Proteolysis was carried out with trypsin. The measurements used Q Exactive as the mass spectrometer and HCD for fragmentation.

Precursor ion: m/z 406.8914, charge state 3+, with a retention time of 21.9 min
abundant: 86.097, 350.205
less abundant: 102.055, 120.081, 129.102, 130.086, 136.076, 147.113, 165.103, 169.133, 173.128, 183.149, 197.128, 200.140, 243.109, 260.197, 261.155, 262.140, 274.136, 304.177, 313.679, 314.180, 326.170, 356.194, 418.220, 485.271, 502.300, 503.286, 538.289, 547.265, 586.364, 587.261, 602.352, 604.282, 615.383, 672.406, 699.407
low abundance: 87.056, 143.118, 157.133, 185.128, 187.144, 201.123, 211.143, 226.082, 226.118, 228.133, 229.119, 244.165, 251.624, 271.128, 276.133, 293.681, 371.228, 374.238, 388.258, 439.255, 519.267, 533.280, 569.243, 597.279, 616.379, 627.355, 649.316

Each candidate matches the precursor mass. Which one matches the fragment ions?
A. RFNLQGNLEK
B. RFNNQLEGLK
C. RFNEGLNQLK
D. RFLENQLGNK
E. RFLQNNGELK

C. Matched fragment ions of the b and y series: 4 for A, 4 for B, 11 for C, 3 for D and 3 for E.

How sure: confident
Fragment annotation: 86.097 (imm L/I), 120.081 (imm F), 418.220 (b3), 604.282 (b5), 502.300 (y4), 147.113 (y1), 129.102 (y1-H2O), 102.055 (imm E), 260.197 (y2), 485.271 (y4-NH3), 587.261 (b5-NH3), 304.177 (b2), 547.265 (b4), 130.086 (y1-NH3), 274.136 (b4 2+), 615.383 (y5), 672.406 (y6), 356.194 (LNQ internal), 371.228 (y3-NH3), 388.258 (y3), 87.056 (imm N), 519.267 (a4)